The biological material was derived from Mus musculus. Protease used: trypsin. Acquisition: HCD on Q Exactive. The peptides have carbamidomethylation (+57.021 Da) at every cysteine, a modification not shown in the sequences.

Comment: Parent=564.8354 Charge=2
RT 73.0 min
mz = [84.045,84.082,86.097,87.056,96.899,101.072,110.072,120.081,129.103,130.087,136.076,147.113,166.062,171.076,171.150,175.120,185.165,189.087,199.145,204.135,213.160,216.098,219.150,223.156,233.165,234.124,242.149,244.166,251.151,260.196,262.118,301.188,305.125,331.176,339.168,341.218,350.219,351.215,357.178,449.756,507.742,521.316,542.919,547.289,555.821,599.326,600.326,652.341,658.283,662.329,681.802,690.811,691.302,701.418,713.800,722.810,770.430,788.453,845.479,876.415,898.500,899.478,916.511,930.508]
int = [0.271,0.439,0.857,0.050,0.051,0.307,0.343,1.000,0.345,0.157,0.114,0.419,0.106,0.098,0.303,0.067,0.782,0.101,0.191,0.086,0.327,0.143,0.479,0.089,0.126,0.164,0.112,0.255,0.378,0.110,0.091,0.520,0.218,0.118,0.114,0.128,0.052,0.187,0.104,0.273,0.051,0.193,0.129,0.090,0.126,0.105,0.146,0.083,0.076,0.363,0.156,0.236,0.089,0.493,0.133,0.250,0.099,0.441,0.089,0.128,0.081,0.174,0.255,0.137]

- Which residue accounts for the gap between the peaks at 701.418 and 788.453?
  The difference is 87.035, which corresponds to serine (S), residue mass 87.032.

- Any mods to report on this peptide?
  Nope.

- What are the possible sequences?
    VLQSPATTALK, high, 99%

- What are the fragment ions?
  84.045,Imm-Q-NH3
84.082,Imm-K-NH3
86.097,Imm-L/I
101.072,Imm-Q
129.103,y1-H2O
130.087,y1-NH3
147.113,y1
185.165,a2
213.160,b2
260.196,y2
341.218,b3
351.215,y7^2
357.178,SPAT internal
449.756,y9-H2O^2
555.821,precursor-H2O^2
701.418,y7
788.453,y8
898.500,y9-H2O
899.478,y9-NH3
916.511,y9